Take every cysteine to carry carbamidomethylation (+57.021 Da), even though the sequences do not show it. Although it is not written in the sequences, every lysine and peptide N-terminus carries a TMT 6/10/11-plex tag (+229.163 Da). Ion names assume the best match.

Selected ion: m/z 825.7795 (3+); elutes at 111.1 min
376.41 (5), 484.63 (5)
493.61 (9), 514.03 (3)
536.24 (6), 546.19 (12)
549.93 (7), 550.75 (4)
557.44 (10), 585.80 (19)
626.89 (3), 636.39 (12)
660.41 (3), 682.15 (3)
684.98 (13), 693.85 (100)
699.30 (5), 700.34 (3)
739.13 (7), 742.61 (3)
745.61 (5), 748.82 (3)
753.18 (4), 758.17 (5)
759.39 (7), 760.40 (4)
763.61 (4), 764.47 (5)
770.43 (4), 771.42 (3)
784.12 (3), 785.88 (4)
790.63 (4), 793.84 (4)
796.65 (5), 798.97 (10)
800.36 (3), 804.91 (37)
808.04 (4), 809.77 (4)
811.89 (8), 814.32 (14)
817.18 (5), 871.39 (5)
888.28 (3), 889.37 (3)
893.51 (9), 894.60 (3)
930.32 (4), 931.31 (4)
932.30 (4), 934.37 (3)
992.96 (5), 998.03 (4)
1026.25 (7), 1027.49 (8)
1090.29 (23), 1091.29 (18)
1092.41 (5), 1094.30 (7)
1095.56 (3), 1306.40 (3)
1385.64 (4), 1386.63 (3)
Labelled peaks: {"b_11++": 693.85, "y_9": 1090.29, "b_9++": 585.80, "y_9 13C": 1091.29, "y_9++": 546.19, "b_7++": 493.61, "b_11": 1385.64, "b_11 13C": 1386.63, "y_5": 660.41}
Best match: RAEALQSIATDPGLYQM(ox)LPR, 90%
Chemical formula: C105[13C]4H180N29[15N]O33S | Calculated monoisotopic mass: 2474.3154 Da | Explained intensity: 37% | Protein: Transcription initiation factor TFIID subunit 6 (TAF6, P49848) | Protein positions: 239-258 | Precursor neutral mass: 2474.317 Da

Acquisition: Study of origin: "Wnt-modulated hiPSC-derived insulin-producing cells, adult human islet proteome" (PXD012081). Sample origin: Homo sapiens. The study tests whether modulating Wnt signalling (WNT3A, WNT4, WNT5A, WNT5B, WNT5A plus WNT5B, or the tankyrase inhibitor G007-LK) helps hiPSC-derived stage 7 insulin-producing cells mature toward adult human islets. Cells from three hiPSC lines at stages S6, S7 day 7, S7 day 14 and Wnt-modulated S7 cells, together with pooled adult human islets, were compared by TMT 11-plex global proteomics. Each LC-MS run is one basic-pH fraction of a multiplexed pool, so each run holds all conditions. Sample conditions: run type: fraction series; material: hiPSC-derived pancreatic endocrine cells and adult pancreatic islets (mixed in TMT pool); extract: basic pH reversed-phase peptide fraction. Protein cleavage by trypsin. Run on Orbitrap Fusion, fragmented with CID. Fragment masses are of low resolution, good to about 0.5 m/z.